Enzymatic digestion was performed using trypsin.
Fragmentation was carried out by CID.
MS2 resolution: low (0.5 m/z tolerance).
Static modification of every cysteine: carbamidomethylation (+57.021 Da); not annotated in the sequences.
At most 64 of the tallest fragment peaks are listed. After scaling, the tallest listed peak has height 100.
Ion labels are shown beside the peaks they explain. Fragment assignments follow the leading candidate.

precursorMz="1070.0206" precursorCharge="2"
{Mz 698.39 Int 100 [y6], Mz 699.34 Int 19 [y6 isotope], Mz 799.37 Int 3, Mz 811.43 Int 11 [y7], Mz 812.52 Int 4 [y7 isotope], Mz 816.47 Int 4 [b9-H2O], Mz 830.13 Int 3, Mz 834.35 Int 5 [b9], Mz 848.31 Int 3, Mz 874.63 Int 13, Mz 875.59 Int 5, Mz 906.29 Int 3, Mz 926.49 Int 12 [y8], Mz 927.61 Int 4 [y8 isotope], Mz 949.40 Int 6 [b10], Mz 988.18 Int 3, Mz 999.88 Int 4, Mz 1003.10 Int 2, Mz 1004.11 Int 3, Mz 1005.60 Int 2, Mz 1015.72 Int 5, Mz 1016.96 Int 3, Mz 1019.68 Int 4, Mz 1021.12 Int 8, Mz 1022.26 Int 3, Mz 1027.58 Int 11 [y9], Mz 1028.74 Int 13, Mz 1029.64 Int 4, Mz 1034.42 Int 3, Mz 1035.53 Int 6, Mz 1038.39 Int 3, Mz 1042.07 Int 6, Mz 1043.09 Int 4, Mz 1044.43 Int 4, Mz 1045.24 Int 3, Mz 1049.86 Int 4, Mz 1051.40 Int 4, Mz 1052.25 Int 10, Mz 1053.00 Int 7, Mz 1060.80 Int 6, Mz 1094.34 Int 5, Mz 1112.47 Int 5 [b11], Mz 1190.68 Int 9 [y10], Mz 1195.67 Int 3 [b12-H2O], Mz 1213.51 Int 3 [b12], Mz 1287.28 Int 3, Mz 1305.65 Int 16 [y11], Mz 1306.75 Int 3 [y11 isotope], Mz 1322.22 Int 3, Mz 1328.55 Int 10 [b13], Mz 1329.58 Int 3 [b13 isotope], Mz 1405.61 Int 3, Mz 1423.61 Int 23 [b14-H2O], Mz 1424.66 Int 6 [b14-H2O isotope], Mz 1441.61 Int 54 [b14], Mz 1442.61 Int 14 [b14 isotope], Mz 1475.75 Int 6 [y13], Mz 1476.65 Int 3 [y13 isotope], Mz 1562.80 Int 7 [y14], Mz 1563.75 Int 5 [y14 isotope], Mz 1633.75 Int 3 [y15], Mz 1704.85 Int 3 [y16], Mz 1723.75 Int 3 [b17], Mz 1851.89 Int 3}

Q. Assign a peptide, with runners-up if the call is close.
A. SEAFAASGLDYTDIPNAQIR 0.99

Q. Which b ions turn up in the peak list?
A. b9, b10, b11, b12, b13, b14 and b17.

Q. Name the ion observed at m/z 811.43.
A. m/z 811.43 represents y7, namely the last 7 residues (IPNAQIR), charge 1+.

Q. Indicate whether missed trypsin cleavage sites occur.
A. Missed cleavages: none.